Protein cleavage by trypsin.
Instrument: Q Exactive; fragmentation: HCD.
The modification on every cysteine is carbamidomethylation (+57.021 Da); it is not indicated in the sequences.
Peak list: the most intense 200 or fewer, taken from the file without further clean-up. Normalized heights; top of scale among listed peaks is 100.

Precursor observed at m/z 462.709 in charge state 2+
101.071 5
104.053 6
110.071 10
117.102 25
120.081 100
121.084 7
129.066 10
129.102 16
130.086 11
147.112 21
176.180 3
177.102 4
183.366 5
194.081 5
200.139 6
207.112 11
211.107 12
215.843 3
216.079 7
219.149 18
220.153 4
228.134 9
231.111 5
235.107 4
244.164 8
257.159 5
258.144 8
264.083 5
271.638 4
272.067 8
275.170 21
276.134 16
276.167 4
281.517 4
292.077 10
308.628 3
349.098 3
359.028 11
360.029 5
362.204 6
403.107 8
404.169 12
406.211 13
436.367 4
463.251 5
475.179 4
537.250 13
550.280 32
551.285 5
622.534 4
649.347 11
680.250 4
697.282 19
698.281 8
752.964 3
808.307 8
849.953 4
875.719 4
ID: VQCMMGAK
Match confidence: 0.99
Alternative assignments: -
Modified residues: only the fixed ones; Elemental formula: C36H65N11O11S3; Monoisotopic mass: 923.4027 Da; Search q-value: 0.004
Peaks accounted for:
101.071 → imm(Q)
104.053 → imm(M)
129.102 → y1-18
130.086 → y1-17
147.112 → y1
200.139 → a2
211.107 → b2-17
228.134 → b2
257.159 → y3-18
258.144 → y3-17
275.170 → y3
406.211 → y4
537.250 → y5
680.250 → y6-17
697.282 → y6
698.281 → y6 isotope
808.307 → y7-17